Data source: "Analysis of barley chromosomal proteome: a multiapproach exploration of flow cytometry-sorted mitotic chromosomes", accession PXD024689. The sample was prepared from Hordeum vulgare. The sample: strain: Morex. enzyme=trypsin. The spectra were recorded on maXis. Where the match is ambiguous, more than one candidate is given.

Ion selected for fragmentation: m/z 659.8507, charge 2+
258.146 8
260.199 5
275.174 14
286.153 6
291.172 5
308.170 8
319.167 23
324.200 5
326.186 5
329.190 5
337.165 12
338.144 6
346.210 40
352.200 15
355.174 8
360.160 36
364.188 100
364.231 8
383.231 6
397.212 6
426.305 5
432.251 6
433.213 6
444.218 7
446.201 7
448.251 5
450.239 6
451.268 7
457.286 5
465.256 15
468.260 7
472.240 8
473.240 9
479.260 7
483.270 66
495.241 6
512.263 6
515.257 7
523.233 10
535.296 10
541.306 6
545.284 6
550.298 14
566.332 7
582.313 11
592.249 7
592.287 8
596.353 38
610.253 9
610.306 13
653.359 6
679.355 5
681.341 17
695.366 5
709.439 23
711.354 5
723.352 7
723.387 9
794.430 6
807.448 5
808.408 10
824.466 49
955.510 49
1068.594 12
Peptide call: SYLMDLIHAQK (firm, 99%)
PTMs: none
Elemental formula: C59H95N15O17S
Precursor mass error: +8.9 ppm
Bonds covered: 8 of 10
Peak annotations:
- y2-NH3, 258.146
- y2, 275.174
- internal HAQ, 337.165
- y3, 346.210
- internal LMD, 360.160
- b3, 364.188
- y4-H2O, 465.256
- y4, 483.270
- b5-H2O, 592.249
- y5, 596.353
- b5, 610.253
- y6, 709.439
- y7-NH3, 807.448
- y7, 824.466
- y8, 955.510
- y9, 1068.594